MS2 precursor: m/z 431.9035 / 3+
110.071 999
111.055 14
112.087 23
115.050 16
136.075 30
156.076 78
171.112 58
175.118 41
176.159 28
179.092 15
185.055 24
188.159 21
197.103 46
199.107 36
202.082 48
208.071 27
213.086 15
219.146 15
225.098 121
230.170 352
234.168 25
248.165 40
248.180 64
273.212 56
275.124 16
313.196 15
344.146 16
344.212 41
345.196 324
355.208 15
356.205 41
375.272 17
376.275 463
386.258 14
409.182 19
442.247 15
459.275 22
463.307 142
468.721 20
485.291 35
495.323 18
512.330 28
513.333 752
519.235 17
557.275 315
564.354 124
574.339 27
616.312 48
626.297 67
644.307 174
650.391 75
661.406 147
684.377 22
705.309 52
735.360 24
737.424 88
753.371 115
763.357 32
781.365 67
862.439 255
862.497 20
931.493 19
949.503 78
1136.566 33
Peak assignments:
m/z 110.071: imm. H
m/z 197.103: SH-28 internal
m/z 213.086: PD internal
m/z 225.098: SH internal
m/z 230.170: intact tag
m/z 275.124: HH internal
m/z 345.196: b1
m/z 376.275: y1
m/z 442.247: b2
m/z 495.323: y2-18
m/z 513.333: y2
m/z 557.275: b3
m/z 616.312: a4
m/z 626.297: b4-18
m/z 644.307: b4
m/z 650.391: y3
m/z 737.424: y4
m/z 753.371: a5
m/z 763.357: b5-18
m/z 781.365: b5
m/z 931.493: y6-18
m/z 949.503: y6
Peptide: [TMT6plex]-DPDSHHK[TMT6plex]
Confidence in the match: firm, 99%
Modified residues: a TMT 6/10/11-plex tag on the N-terminus and a TMT 6/10/11-plex tag on K7; Intensity explained: 70%; Bonds covered: 6 of 6; Protein: EF-hand domain-containing protein (NEMVEDRAFT_v1g184535, A7S1I1); Protein's organism: Nematostella vectensis; Precursor neutral mass: 1292.689 Da

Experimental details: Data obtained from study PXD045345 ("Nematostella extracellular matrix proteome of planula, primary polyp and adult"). The sample derives from Nematostella vectensis. Sample conditions: material: decellularized mesoglea (extracellular matrix). The protease here was trypsin. Instrument: Q Exactive.